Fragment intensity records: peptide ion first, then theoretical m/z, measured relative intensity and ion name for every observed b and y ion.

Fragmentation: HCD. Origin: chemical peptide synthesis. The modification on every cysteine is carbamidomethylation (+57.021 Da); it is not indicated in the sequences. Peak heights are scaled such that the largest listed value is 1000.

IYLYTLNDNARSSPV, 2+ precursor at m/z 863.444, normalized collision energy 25
  215.139=939 [y2]
  277.155=1000 [b2]
  302.171=64 [y3]
  389.203=23 [y4]
  390.239=574 [b3]
  480.231=7 [y9^2]
  536.773=11 [y10^2]
  545.304=121 [y5]
  553.302=91 [b4]
  587.297=35 [y11^2]
  616.341=64 [y6]
  654.350=109 [b5]
  668.828=99 [y12^2]
  669.346=63 [b11^2]
  712.862=18 [b12^2]
  725.370=181 [y13^2]
  730.384=136 [y7]
  756.378=33 [b13^2]
  767.434=69 [b6]
  806.902=36 [y14^2]
  845.411=197 [y8]
  881.477=20 [b7]
  959.454=663 [y9]
  996.504=21 [b8]
  1072.538=395 [y10]
  1173.586=646 [y11]
  1181.584=16 [b10]
  1336.649=371 [y12]
  1337.685=211 [b11]
  1424.717=29 [b12]
  1449.733=155 [y13]
  1511.749=270 [b13]
  1612.797=9 [y14]

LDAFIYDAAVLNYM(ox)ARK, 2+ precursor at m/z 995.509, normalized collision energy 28
  147.113=40 [y1]
  229.118=227 [b2]
  300.155=757 [b3]
  303.214=54 [y2]
  374.251=56 [y3]
  447.224=935 [b4]
  521.286=88 [y4]
  560.308=306 [b5]
  634.327=42 [y11^2]
  684.350=153 [y5]
  715.858=199 [y12^2]
  723.371=79 [b6]
  772.401=199 [y13^2]
  798.393=355 [y6]
  838.398=79 [b7]
  845.935=110 [y14^2]
  881.453=267 [y15^2]
  909.435=88 [b8]
  911.477=679 [y7]
  938.967=62 [y16^2]
  980.472=173 [b9]
  1010.545=431 [y8]
  1079.541=93 [b10]
  1081.582=405 [y9]
  1152.619=448 [y10]
  1267.646=608 [y11]
  1430.710=1000 [y12]
  1543.794=237 [y13]

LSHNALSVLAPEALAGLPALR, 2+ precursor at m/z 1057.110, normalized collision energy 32
  175.119=141 [y1]
  338.182=143 [b3]
  452.225=171 [b4]
  456.293=225 [y4]
  523.262=474 [b5]
  626.398=65 [y6]
  636.346=274 [b6]
  697.436=67 [y7]
  723.378=175 [b7]
  822.447=189 [b8]
  881.557=84 [y9]
  935.531=197 [b9]
  1006.568=206 [b10]
  1107.652=1000 [y11]
  1178.689=568 [y12]
  1232.663=107 [b12]
  1291.773=604 [y13]
  1390.842=209 [y14]
  1477.874=493 [y15]
  1590.958=207 [y16]
  1661.995=103 [y17]
  1776.038=119 [y18]

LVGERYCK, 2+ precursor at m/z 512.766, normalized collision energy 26
  147.113=48 [y1]
  213.160=217 [b2]
  270.181=13 [b3]
  307.143=26 [y2]
  399.224=7 [b4]
  406.690=180 [y6^2]
  439.713=7 [b7^2]
  456.224=281 [y7^2]
  470.207=11 [y3]
  555.325=14 [b5]
  626.308=42 [y4]
  718.388=25 [b6]
  755.350=24 [y5]
  812.372=1000 [y6]
  878.419=75 [b7]
  911.440=115 [y7]

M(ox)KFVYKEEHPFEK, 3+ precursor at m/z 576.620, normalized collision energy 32
  147.113=341 [y1]
  212.107=12 [b3^2]
  260.642=31 [y4^2]
  276.138=214 [b2]
  276.155=91 [y2]
  329.171=92 [y5^2]
  393.693=48 [y6^2]
  423.206=313 [b3]
  458.214=33 [y7^2]
  471.741=44 [b7^2]
  520.277=1000 [y4]
  522.261=383 [y8^2]
  522.274=383 [b4]
  536.263=54 [b8^2]
  603.793=335 [y9^2]
  604.792=234 [b9^2]
  653.318=294 [b10^2]
  653.327=294 [y10^2]
  657.336=180 [y5]
  685.338=91 [b5]
  726.853=635 [b11^2]
  726.862=635 [y11^2]
  786.378=268 [y6]
  790.909=73 [y12^2]
  813.433=13 [b6]
  915.421=316 [y7]
  942.475=18 [b7]
  1043.516=136 [y8]
  1071.518=22 [b8]
  1206.579=107 [y9]
  1208.577=47 [b9]
  1305.630=27 [b10]
  1305.647=27 [y10]

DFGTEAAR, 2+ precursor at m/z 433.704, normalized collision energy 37
  175.119=326 [y1]
  246.156=67 [y2]
  263.103=120 [b2]
  317.193=316 [y3]
  320.124=24 [b3]
  446.236=213 [y4]
  547.283=169 [y5]
  604.305=1000 [y6]

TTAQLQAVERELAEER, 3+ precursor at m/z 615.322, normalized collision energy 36
  175.119=97 [y1]
  203.103=202 [b2]
  304.162=294 [y2]
  451.738=102 [y7^2]
  504.241=25 [y4]
  516.259=33 [y8^2]
  565.794=85 [y9^2]
  601.312=247 [y10^2]
  617.325=58 [y5]
  665.341=385 [y11^2]
  721.884=644 [y12^2]
  746.368=29 [y6]
  785.913=463 [y13^2]
  821.431=1000 [y14^2]
  871.955=125 [y15^2]

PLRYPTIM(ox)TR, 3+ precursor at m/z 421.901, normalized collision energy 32
  175.119=357 [y1]
  184.126=89 [b3^2]
  211.144=86 [b2]
  212.105=13 [y3^2]
  265.658=314 [b4^2]
  268.647=44 [y4^2]
  276.167=306 [y2]
  314.184=157 [b5^2]
  364.708=260 [b6^2]
  367.245=437 [b3]
  367.697=43 [y6^2]
  421.250=115 [b7^2]
  423.202=649 [y3]
  449.229=16 [y7^2]
  527.279=279 [y8^2]
  530.309=718 [b4]
  536.286=421 [y4]
  583.821=1000 [y9^2]
  627.361=16 [b5]
  637.334=184 [y5]
  728.409=359 [b6]
  734.387=88 [y6]
  841.493=35 [b7]
  897.450=41 [y7]

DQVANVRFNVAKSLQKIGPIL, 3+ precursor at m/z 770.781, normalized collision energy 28
  132.102=68 [y1]
  244.093=1000 [b2]
  245.186=124 [y2]
  342.239=128 [y3]
  343.161=279 [b3]
  399.260=149 [y4]
  414.198=66 [b4]
  465.743=16 [b8^2]
  512.344=57 [y5]
  522.765=139 [b9^2]
  528.241=16 [b5]
  548.858=176 [y10^2]
  572.299=159 [b10^2]
  584.377=102 [y11^2]
  607.817=46 [b11^2]
  640.439=130 [y6]
  671.865=56 [b12^2]
  715.381=267 [b13^2]
  768.498=241 [y7]
  771.923=105 [b14^2]
  783.411=34 [b7]
  835.952=71 [b15^2]
  842.517=64 [y15^2]
  881.582=160 [y8]
  892.051=50 [y16^2]
  900.000=124 [b16^2]
  949.073=143 [y17^2]
  956.542=238 [b17^2]
  968.614=495 [y9]
  984.591=439 [y18^2]
  1034.125=222 [y19^2]
  1044.522=88 [b9]
  1090.121=38 [b20^2]
  1096.709=131 [y10]
  1143.591=127 [b10]
  1167.746=53 [y11]
  1214.628=198 [b11]

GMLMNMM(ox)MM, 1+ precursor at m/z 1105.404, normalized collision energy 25
  302.153=411 [b3]
  428.134=379 [y3]
  547.237=426 [b5]
  678.277=444 [b6]
  825.313=1000 [b7]
  956.353=859 [b8]

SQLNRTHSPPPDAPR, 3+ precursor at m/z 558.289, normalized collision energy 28
  175.119=13 [y1]
  216.098=111 [b2]
  272.172=10 [y2]
  278.148=38 [y5^2]
  326.674=245 [y6^2]
  329.182=14 [b3]
  343.209=202 [y3]
  375.201=1000 [y7^2]
  418.717=69 [y8^2]
  419.220=201 [b7^2]
  458.236=16 [y4]
  462.736=502 [b8^2]
  487.246=15 [y9^2]
  511.262=133 [b9^2]
  537.770=5 [y10^2]
  555.289=203 [y5]
  559.789=30 [b10^2]
  599.326=12 [b5]
  615.821=12 [y11^2]
  652.341=293 [y6]
  665.829=95 [b12^2]
  672.842=84 [y12^2]
  700.374=23 [b6]
  701.347=19 [b13^2]
  729.384=257 [y13^2]
  749.394=388 [y7]
  793.413=8 [y14^2]
  836.426=91 [y8]
  837.433=135 [b7]
  924.465=333 [b8]
  973.485=3 [y9]
  1021.517=3 [b9]

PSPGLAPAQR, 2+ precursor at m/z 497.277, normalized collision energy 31
  175.119=41 [y1]
  185.092=180 [b2]
  339.166=16 [b4]
  405.235=1000 [y8^2]
  448.751=94 [y9^2]
  452.250=27 [b5]
  471.267=299 [y4]
  523.287=28 [b6]
  542.305=180 [y5]
  655.389=88 [y6]
  712.410=174 [y7]
  809.463=334 [y8]
  896.495=66 [y9]

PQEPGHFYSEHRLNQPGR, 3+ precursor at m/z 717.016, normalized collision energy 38
  175.119=296 [y1]
  226.119=800 [b2]
  329.193=173 [y3]
  355.161=286 [b3]
  489.273=187 [y8^2]
  597.310=53 [y10^2]
  678.842=159 [y11^2]
  684.379=73 [y6]
  752.376=240 [y12^2]
  849.416=83 [y14^2]
  897.943=1000 [y15^2]
  962.464=309 [y16^2]
  1026.493=69 [y17^2]